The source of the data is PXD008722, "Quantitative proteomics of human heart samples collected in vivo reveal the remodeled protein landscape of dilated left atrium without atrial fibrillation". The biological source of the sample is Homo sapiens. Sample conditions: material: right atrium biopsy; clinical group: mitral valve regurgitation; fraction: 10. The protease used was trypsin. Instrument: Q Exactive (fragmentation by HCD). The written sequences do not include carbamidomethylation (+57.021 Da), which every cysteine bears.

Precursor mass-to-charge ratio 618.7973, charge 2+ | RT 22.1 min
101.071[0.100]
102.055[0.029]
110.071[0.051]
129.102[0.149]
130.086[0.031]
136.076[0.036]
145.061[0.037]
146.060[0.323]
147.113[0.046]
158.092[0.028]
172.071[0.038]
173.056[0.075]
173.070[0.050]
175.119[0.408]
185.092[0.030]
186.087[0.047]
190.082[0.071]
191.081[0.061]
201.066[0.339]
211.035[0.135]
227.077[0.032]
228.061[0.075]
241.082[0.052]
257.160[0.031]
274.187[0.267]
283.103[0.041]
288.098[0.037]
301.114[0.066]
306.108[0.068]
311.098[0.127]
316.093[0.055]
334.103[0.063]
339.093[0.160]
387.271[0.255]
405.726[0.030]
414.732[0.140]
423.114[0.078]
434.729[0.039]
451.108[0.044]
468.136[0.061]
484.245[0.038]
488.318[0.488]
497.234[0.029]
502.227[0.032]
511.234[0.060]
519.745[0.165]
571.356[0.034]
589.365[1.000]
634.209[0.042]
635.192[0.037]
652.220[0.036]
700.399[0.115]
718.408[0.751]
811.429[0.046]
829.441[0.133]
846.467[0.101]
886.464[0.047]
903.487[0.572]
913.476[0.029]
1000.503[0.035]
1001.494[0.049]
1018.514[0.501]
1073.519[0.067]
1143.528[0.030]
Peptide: W[Dioxidation]DGQETTLVR [probable, 90%]
Molecular formula: C52H81N15O20 | Monoisotopic mass: 1235.5782 Da | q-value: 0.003 | From protein: Fatty acid-binding protein, heart (FABP3, P05413) | Species: Homo sapiens | Neutral mass: 1235.580 Da | Order not fixed by the main ion series: none
Identified fragments: 175.119 is y1; 274.187 is y2; 387.271 is y3; 488.318 is y4; 589.365 is y5; 718.408 is y6; 846.467 is y7; 903.487 is y8; 1018.514 is y9; 334.103 is b2; 158.092 is y1-NH3; 257.160 is y2-NH3; 571.356 is y5-H2O; 700.399 is y6-H2O; 829.441 is y7-NH3; 414.732 is y7-H2O++; 886.464 is y8-NH3; 1000.503 is y9-H2O; 1001.494 is y9-NH3; 316.093 is b2-H2O; 191.081 is a1; 306.108 is a2; 145.061 is int. DG-CO; 173.056 is int. DG; 186.087 is int. GQ; 301.114 is int. DGQ; 101.071 is Q immonium; 102.055 is E immonium